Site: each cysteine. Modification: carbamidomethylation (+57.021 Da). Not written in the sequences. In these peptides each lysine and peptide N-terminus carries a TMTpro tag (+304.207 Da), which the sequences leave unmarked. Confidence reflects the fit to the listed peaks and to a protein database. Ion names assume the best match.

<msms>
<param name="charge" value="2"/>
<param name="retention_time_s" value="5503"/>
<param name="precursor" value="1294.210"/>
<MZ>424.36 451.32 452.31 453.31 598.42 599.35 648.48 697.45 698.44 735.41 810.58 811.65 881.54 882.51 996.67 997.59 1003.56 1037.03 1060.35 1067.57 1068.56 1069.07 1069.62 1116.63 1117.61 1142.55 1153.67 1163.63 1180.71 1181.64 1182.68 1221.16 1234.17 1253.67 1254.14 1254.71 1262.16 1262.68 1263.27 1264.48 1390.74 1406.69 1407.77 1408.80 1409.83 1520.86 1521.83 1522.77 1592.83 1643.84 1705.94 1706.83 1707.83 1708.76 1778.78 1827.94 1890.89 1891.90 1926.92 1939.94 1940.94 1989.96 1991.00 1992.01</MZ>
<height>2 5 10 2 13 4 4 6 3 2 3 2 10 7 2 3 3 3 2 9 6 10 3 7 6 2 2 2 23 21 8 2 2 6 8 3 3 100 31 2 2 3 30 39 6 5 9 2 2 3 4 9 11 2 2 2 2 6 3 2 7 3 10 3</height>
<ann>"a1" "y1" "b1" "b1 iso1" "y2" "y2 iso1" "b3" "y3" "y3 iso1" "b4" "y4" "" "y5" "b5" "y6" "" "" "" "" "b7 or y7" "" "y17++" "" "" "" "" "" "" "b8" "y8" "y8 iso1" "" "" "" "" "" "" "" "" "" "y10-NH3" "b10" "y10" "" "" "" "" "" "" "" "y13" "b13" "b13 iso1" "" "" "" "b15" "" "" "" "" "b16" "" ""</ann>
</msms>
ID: FPVSM(+15.99)GQLPENADALVFK
Match probability: 99%
Chemical formula: C106[13C]14H189N23[15N]4O33S; Calculated monoisotopic mass: 2586.4013 Da; Organism: Streptomyces formicae; Neutral mass: 2586.405 Da

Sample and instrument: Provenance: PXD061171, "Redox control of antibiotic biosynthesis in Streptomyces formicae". Species of origin: Streptomyces formicae. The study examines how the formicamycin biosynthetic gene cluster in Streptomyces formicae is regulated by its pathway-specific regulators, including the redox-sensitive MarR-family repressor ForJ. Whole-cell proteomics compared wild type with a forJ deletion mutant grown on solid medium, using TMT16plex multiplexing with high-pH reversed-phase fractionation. Recorded for this sample: material: whole-cell biomass; medium: SFM agar; time: 5 days growth. Cleavage enzyme: trypsin. The instrument in this experiment was Orbitrap Eclipse; ions were fragmented by CID. Low-resolution MS/MS; allow 0.5 m/z on fragment masses.